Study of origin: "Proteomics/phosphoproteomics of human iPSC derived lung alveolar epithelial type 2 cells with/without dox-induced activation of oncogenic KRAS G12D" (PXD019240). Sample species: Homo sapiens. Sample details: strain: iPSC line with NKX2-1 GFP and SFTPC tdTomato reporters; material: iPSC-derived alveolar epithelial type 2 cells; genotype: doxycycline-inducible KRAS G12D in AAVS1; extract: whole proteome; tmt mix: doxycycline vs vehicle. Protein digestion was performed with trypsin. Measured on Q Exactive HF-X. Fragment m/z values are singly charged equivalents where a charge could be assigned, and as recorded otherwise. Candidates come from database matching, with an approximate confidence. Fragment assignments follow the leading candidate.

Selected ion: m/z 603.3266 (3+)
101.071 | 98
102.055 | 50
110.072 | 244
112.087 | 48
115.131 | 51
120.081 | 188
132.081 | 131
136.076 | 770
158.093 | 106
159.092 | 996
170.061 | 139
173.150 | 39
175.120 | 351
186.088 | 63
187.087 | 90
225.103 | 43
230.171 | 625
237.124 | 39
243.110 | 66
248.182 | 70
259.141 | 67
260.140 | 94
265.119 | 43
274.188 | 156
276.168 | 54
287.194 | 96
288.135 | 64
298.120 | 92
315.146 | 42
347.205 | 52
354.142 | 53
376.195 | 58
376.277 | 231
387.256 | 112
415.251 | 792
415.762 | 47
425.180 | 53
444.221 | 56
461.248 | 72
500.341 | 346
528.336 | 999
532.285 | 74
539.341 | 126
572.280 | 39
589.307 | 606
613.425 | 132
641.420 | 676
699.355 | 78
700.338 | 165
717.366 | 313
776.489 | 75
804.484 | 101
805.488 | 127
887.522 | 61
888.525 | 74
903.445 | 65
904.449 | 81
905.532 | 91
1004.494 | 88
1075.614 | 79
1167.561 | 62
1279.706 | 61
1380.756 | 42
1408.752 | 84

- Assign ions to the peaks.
  y1 (175.120), y2 (276.168), y3 (347.205), y4 (461.248), y5 (532.285), y6 (589.307), y7 (717.366), y8 (903.445), y9 (1004.494), y10 (1167.561), b1 (287.194), b2 (415.251), b3 (528.336), b4 (641.420), b5 (804.484), b6 (905.532), y1-NH3 (158.093), y2-NH3 (259.141), y4-NH3 (444.221), y6-NH3 (572.280), y7-H2O (699.355), y7-NH3 (700.338), b6-H2O (887.522), a2 (387.256), a3 (500.341), a4 (613.425), a5 (776.489), int QG (186.088), int YT-CO (237.124), int GAN (243.110), int TW-CO (260.140), int YT (265.119), int TW (288.135), int WQ (315.146), immonium Q (101.071), immonium R-NH3 (112.087), immonium Y (136.076), immonium W (159.092), cleaved tag (230.171)

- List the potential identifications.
  [TMT6plex]-GQIIYTWQGANATR
P(correct): 99%

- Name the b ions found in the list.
  b1, b2, b3, b4, b5 and b6.

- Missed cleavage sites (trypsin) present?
  No.

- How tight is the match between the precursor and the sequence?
  m/z calculated: 603.3266. Resulting error: 0.0 ppm.